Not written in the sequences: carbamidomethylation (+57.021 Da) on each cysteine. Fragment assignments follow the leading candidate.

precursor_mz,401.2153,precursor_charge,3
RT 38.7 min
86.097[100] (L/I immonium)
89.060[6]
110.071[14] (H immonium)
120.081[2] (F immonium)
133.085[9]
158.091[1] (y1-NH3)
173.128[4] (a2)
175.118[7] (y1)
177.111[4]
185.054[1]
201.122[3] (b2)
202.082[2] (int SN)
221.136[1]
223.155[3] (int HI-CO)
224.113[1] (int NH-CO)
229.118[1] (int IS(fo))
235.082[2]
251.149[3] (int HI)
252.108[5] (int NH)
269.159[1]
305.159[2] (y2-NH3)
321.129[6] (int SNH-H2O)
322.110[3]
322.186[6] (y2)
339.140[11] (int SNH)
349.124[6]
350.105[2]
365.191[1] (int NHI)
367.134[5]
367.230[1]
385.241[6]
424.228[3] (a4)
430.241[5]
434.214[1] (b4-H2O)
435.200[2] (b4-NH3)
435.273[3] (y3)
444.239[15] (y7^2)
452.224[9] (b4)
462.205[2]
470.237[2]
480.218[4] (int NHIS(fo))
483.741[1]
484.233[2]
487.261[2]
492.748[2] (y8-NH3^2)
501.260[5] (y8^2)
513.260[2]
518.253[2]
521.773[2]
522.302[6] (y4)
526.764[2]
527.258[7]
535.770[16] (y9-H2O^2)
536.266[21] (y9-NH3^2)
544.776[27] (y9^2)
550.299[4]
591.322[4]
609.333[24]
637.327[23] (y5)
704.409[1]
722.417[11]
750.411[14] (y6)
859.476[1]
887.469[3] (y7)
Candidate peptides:
- LSNHIS(fo)SLFR, probability 30%
- LS(fo)NHISSLFR, probability 30%
- LSNHISS(fo)LFR, probability 20%
The peaks do not settle the modification site.

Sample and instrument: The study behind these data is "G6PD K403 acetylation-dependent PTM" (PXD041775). Taxon: Homo sapiens. Sample details: strain: HEK293T; material: immunoprecipitated Flag-tagged G6PD (gel band); extract: anti-Flag immunoprecipitation, in-gel tryptic digest. The enzyme used for digestion was trypsin. Fragmentation: HCD; instrument: Q Exactive.